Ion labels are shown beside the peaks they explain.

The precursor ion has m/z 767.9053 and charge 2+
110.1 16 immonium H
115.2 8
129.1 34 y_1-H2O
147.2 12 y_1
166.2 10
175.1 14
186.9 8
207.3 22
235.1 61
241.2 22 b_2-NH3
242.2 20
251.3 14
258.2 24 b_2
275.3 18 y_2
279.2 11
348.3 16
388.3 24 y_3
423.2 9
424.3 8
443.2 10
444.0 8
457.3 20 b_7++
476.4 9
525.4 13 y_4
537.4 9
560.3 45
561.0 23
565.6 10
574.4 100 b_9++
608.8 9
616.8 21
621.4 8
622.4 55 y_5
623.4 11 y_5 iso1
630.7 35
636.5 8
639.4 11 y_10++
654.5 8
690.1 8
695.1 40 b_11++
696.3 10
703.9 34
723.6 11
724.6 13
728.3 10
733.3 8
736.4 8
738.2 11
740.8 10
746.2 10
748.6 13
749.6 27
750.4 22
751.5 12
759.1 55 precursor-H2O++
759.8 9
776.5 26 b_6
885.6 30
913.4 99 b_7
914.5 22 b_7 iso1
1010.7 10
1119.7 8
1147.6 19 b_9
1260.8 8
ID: TRPC(+57.02)NFHPHLKK [99%]
Modifications: carbamidomethylation on C4
Mass error: -1.7 ppm
Bonds covered: 7 of 11
Precursor neutral mass: 1533.796 Da
Order not shown by the fragments: T1-R2, P3-F6

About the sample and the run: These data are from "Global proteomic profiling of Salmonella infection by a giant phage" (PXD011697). Recorded for this sample: organism: Salmonella enterica serovar Typhimurium; material: cells; medium: M9CA medium with glucose. The proteins were cleaved with trypsin. Spectrometer: Orbitrap Fusion Lumos. Fragments were measured at unit resolution, so match them within 0.5 m/z.